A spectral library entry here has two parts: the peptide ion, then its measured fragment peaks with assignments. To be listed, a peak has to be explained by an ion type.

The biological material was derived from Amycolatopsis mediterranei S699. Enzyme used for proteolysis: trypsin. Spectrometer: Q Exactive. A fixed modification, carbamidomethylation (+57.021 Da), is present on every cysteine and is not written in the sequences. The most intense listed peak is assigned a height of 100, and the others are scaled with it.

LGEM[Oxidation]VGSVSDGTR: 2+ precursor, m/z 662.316
102.055 -> 5 <Imm-E>
171.112 -> 10 <b2>
175.119 -> 8 <y1>
187.071 -> 2 <internal GE>
219.116 -> 8 <internal M[Oxidation]V-CO>
244.130 -> 2 <internal VGS>
247.111 -> 2 <internal M[Oxidation]V>
259.074 -> 6 <internal EM[Oxidation]-H2O>
277.085 -> 10 <internal EM[Oxidation]>
300.154 -> 16 <b3>
316.095 -> 4 <internal GEM[Oxidation]-H2O>
333.187 -> 28 <y3>
334.106 -> 17 <internal GEM[Oxidation]>
383.192 -> 2 <b4-CH4SO>
433.175 -> 6 <internal GEM[Oxidation]V>
447.189 -> 16 <b4>
480.740 -> 2 <y10-CH4SO(2+)>
482.260 -> 6 <b5-CH4SO>
512.740 -> 1 <y10(2+)>
535.246 -> 23 <y5>
539.283 -> 2 <b6-CH4SO>
546.258 -> 5 <b5>
630.311 -> 11 <p-CH4SO(2+)>
634.312 -> 14 <y6>
721.348 -> 18 <y7>
778.367 -> 100 <y8>
877.435 -> 43 <y9>
960.467 -> 7 <y10-CH4SO>
1024.464 -> 6 <y10>
1146.533 -> 2 <y12-CH4SO>
1210.532 -> 2 <y12>
ID confidence: 99%